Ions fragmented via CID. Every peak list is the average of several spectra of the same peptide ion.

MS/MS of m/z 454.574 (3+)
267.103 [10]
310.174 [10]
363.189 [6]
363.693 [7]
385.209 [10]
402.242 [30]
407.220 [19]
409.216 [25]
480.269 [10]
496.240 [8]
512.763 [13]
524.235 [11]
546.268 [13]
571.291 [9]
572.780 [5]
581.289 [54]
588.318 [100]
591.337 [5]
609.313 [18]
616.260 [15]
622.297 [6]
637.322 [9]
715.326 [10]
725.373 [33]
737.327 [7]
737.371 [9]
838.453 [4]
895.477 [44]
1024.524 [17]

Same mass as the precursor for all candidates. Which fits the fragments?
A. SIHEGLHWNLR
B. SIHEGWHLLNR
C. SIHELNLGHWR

Candidate A. b and y ion matches: 11 for A, 7 for B and 4 for C.

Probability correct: 0.99
Peak annotations: HE internal at 267.103, y5++ at 363.189, y3-NH3 at 385.209, y3 at 402.242, a5 at 496.240, y8++ at 512.763, b5 at 524.235, y4-NH3 at 571.291, y9-NH3++ at 572.780, y9++ at 581.289, y4 at 588.318, b6 at 637.322, y5 at 725.373, y6 at 838.453, y7 at 895.477, y8 at 1024.524